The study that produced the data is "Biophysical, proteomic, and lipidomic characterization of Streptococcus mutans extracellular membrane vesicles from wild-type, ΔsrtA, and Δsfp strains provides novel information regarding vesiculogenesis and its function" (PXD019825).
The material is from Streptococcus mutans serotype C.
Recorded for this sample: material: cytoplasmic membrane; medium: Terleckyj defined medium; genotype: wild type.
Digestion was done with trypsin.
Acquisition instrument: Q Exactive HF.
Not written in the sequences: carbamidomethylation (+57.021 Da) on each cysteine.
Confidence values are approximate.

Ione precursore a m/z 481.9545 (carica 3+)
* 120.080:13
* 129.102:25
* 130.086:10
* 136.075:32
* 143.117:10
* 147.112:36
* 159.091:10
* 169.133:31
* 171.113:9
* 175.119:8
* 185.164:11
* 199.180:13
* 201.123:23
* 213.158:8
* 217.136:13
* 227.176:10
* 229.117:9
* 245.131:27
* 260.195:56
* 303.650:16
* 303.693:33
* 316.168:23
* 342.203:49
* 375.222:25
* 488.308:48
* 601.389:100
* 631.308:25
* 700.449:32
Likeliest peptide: LMAVTDLVLLDIK
Est. probability: 99%
Formula: C66H118N14O19S | Precursor error: -0.1 ppm | Intensity explained: 75% | Cleavages seen: 8 of 12 | Protein: Pyruvate formate-lyase-activating enzyme (act, O68575) | Neutral mass: 1442.842 Da | Order not fixed by the main ion series: L1-M2, V4-D6, L7-V8
What each peak is: y1-H2O = 129.102, y1-NH3 = 130.086, int AV-CO = 143.117, y1 = 147.112, int AV = 171.113, int LV-CO = 185.164, int LL-CO = 199.180, int VT = 201.123, int LV = 213.158, a2 = 217.136, int LL = 227.176, int DL = 229.117, b2 = 245.131, y2 = 260.195, b3 = 316.168, int LLD = 342.203, y3 = 375.222, y4 = 488.308, y5 = 601.389, b6 = 631.308